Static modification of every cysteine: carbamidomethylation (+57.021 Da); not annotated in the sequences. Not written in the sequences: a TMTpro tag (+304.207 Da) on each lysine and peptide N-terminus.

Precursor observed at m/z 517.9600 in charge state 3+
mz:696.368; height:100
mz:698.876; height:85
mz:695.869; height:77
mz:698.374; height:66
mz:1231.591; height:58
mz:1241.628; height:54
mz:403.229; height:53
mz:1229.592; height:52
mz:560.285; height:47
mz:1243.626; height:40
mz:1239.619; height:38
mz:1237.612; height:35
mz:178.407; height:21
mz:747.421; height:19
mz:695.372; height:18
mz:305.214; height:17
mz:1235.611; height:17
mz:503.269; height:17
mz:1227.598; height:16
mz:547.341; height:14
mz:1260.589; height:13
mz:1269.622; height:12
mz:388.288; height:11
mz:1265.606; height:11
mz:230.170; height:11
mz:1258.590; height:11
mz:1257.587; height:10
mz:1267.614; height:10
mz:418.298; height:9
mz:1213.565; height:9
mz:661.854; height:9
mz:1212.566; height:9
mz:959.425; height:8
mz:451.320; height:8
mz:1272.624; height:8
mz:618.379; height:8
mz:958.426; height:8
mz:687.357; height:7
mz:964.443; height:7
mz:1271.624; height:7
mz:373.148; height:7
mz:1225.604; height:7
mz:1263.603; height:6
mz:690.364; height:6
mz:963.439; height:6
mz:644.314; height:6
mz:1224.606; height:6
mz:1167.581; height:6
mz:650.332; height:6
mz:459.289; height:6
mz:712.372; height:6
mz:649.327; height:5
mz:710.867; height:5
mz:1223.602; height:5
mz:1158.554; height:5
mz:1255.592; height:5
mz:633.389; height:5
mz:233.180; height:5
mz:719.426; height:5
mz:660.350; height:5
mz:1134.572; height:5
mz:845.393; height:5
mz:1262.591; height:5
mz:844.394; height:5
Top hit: none found
Precursor neutral mass: 1550.858 Da

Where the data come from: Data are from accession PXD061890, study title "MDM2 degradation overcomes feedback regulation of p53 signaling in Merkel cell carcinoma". The sample was sourced from Homo sapiens. Protease for the digest: trypsin. Data were collected with HCD fragmentation on Orbitrap Fusion Lumos.